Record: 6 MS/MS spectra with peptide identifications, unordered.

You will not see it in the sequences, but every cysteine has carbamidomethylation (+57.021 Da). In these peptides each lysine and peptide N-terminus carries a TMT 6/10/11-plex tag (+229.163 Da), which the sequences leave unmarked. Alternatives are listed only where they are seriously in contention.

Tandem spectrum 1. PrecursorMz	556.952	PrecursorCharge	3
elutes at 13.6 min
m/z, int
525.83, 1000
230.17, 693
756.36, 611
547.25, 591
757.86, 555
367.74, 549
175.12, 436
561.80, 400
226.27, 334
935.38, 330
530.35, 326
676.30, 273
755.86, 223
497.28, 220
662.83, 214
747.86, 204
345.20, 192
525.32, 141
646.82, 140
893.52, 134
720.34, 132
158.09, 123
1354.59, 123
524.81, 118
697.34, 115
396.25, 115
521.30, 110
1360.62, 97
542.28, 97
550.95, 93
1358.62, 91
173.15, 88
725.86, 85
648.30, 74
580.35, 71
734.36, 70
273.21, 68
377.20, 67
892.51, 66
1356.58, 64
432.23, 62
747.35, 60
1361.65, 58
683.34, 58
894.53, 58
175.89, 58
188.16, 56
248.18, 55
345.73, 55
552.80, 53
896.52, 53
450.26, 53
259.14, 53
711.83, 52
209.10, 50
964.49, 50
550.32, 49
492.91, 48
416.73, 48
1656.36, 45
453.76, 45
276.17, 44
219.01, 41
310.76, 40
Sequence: DSDESGDKTTR (confidence 0.99)
Peak labels: 158.09 -> y1-NH3, 175.12 -> y1, 230.17 -> cleaved tag, 259.14 -> y2-NH3, 276.17 -> y2, 345.20 -> b1, 367.74 -> y4(2+), 416.73 -> y5-NH3(2+), 432.23 -> b2, 453.76 -> y6(2+), 497.28 -> y7(2+), 547.25 -> b3, 550.95 -> precursor-H2O(3+), 552.80 -> y8-H2O(2+), 561.80 -> y8(2+), 646.82 -> b8(2+), 648.30 -> a4, 662.83 -> y10(2+), 676.30 -> b4, 697.34 -> b9(2+), 747.86 -> b10(2+), 935.38 -> b7

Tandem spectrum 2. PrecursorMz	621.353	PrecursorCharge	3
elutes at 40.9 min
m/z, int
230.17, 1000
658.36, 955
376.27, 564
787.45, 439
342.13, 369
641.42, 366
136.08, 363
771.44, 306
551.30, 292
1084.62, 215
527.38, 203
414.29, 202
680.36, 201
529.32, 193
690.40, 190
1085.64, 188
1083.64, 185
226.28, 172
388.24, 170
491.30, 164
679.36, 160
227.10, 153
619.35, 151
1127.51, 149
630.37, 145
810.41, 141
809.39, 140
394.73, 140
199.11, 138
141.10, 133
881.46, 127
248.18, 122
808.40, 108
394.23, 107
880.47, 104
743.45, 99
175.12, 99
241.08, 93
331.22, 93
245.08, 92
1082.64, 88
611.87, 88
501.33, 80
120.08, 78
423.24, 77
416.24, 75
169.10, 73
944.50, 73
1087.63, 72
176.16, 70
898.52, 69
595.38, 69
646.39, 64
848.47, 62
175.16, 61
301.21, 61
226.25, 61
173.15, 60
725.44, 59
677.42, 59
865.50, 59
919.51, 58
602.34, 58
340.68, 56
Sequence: ALINM(ox)SSLPAQDK (confidence 0.99)
Peak labels: 230.17 -> cleaved tag, 301.21 -> b1, 376.27 -> y1, 394.23 -> y5(2+), 414.29 -> b2, 491.30 -> y2, 527.38 -> b3, 619.35 -> y3, 641.42 -> b4, 690.40 -> y4, 787.45 -> y5, 898.52 -> b7-CH4SO, 944.50 -> b7-H2O

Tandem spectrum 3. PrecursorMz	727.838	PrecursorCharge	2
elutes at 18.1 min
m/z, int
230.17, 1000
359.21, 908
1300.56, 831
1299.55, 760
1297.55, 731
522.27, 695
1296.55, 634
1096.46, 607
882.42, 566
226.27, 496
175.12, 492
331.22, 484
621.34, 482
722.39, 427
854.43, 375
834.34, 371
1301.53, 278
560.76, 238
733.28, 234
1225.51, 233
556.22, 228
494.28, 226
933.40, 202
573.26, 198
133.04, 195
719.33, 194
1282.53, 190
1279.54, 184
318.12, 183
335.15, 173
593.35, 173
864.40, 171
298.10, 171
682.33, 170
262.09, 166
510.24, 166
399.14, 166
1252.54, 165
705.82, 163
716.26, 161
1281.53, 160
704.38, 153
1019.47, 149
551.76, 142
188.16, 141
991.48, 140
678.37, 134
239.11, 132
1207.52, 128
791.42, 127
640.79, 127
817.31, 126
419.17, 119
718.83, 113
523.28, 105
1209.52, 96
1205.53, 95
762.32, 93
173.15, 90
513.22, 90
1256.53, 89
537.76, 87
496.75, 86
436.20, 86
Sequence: EYVTCHTCR (confidence 0.99)
Peak labels: 133.04 -> immonium C(cam), 175.12 -> y1, 230.17 -> cleaved tag, 239.11 -> HT internal, 262.09 -> TC internal, 298.10 -> CH internal, 318.12 -> y2-NH3, 331.22 -> a1, 335.15 -> y2, 359.21 -> b1, 399.14 -> TCH internal, 419.17 -> y3-NH3, 436.20 -> y3, 494.28 -> a2, 510.24 -> b6(2+), 522.27 -> b2, 551.76 -> b7-H2O(2+), 556.22 -> y4-NH3, 560.76 -> b7(2+), 573.26 -> y4, 593.35 -> a3, 621.34 -> b3, 640.79 -> b8(2+), 704.38 -> b4-H2O, 716.26 -> y5-NH3, 718.83 -> precursor-H2O(2+), 719.33 -> precursor-NH3(2+), 722.39 -> b4, 733.28 -> y5, 817.31 -> y6-NH3, 834.34 -> y6, 864.40 -> b5-H2O, 882.42 -> b5, 933.40 -> y7, 991.48 -> a6, 1019.47 -> b6, 1096.46 -> y8

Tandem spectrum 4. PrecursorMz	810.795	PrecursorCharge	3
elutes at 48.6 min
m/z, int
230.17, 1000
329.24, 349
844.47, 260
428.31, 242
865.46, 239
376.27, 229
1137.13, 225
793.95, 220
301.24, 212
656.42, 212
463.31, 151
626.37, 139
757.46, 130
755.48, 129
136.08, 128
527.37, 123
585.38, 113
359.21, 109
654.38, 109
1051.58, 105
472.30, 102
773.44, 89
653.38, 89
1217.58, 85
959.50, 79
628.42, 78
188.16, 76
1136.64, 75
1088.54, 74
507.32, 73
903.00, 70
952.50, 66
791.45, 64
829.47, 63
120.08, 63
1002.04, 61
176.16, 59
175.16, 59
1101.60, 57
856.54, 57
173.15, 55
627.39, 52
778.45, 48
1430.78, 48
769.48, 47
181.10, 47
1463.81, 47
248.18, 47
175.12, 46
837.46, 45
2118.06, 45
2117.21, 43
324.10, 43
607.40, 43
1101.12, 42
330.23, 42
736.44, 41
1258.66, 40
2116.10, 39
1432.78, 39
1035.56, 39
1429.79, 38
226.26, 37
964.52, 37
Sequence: VVVTEVKEEDAFYSK (confidence 0.99)
Peak labels: 120.08 -> immonium F, 136.08 -> immonium Y, 230.17 -> cleaved tag, 301.24 -> a1, 329.24 -> b1, 376.27 -> y1, 428.31 -> b2, 463.31 -> y2, 527.37 -> b3, 607.40 -> b7(2+), 626.37 -> y3, 628.42 -> b4, 736.44 -> b9(2+), 757.46 -> b5, 773.44 -> y4, 793.95 -> b10(2+), 829.47 -> b11(2+), 837.46 -> y10(2+), 844.47 -> y5, 856.54 -> b6, 903.00 -> b12(2+), 952.50 -> y12(2+), 959.50 -> y6, 1002.04 -> y13(2+), 1051.58 -> y14(2+), 1088.54 -> y7, 1217.58 -> y8

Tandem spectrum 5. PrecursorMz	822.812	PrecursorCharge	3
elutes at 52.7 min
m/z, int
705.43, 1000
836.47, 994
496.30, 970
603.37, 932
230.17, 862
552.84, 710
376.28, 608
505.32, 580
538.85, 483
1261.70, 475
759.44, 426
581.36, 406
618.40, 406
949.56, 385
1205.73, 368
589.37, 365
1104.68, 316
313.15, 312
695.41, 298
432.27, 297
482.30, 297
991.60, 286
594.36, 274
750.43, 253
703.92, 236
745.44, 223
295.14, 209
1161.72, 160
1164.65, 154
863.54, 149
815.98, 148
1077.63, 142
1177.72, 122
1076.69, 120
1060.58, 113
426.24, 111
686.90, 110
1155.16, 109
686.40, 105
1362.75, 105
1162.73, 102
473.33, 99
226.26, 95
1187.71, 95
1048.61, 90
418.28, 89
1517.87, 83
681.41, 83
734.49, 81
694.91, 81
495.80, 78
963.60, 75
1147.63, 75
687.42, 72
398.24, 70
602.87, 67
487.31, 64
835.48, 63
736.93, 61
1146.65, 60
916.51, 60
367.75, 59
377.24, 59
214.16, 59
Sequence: FKEQLTPSQIMSLEK (confidence 0.99)
Peak labels: 230.17 -> cleaved tag, 295.14 -> PSQ-H2O internal, 313.15 -> PSQ internal, 367.75 -> b2(2+), 376.28 -> y1, 377.24 -> b1, 426.24 -> PSQI internal, 432.27 -> b3(2+), 487.31 -> y2-H2O, 496.30 -> b4(2+), 505.32 -> y2, 552.84 -> b5(2+), 594.36 -> b6-H2O(2+), 603.37 -> b6(2+), 618.40 -> y3, 686.40 -> b8-H2O(2+), 686.90 -> b8-H2O(2+) M+1, 687.42 -> y4-H2O, 695.41 -> b8(2+), 705.43 -> y4, 734.49 -> b2, 750.43 -> b9-H2O(2+), 759.44 -> b9(2+), 815.98 -> b10(2+), 836.47 -> y5, 863.54 -> b3, 916.51 -> b12-NH3(2+), 949.56 -> y6, 963.60 -> a4, 991.60 -> b4, 1060.58 -> y7-NH3, 1104.68 -> b5, 1146.65 -> y8-H2O, 1164.65 -> y8, 1187.71 -> b6-H2O, 1205.73 -> b6, 1261.70 -> y9, 1362.75 -> y10, 1517.87 -> b9

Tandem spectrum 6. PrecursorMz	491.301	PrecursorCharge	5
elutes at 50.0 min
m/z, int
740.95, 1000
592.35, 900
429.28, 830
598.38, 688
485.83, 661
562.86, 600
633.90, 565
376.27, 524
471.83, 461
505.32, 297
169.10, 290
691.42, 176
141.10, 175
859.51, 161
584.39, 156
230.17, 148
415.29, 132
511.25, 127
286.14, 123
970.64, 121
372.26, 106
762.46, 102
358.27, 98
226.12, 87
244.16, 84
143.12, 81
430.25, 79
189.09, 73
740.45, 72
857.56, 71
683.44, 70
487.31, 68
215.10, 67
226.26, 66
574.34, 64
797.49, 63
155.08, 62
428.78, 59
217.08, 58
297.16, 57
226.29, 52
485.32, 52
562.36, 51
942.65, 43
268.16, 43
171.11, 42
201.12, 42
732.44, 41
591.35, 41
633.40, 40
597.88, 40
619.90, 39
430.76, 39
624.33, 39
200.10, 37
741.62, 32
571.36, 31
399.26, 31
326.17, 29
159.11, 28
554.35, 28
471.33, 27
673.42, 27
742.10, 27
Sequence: KGVNLPGAAVDLPAVSEK (confidence 0.99)
Peak labels: 141.10 -> PA-CO internal, 143.12 -> AV-CO internal, 155.08 -> PG internal, 169.10 -> PA internal, 171.11 -> AV internal, 189.09 -> SE-CO internal, 200.10 -> GAA internal, 215.10 -> VD internal, 217.08 -> SE internal, 226.12 -> PGA internal, 230.17 -> cleaved tag, 244.16 -> y2-H2O(2+), 268.16 -> LPG internal, 286.14 -> AVD internal, 297.16 -> PGAA internal, 326.17 -> DLP internal, 358.27 -> y1-H2O, 372.26 -> b3(2+), 376.27 -> y1, 429.28 -> b4(2+), 430.25 -> y6(2+), 485.83 -> b5(2+), 487.31 -> y2-H2O, 505.32 -> y2, 511.25 -> PGAAVD internal, 554.35 -> b7-NH3(2+), 562.86 -> b7(2+), 574.34 -> y3-H2O, 592.35 -> y3, 598.38 -> b8(2+), 633.90 -> b9(2+), 683.44 -> b10(2+), 691.42 -> y4, 732.44 -> b11-NH3(2+), 740.95 -> b11(2+), 762.46 -> y5, 797.49 -> b12(2+), 857.56 -> b4, 859.51 -> y6, 942.65 -> a5, 970.64 -> b5

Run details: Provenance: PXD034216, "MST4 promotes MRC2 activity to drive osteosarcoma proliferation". Taxonomy: Homo sapiens. Digestion: trypsin. Tandem mass spectra were obtained on Orbitrap Fusion by means of HCD fragmentation.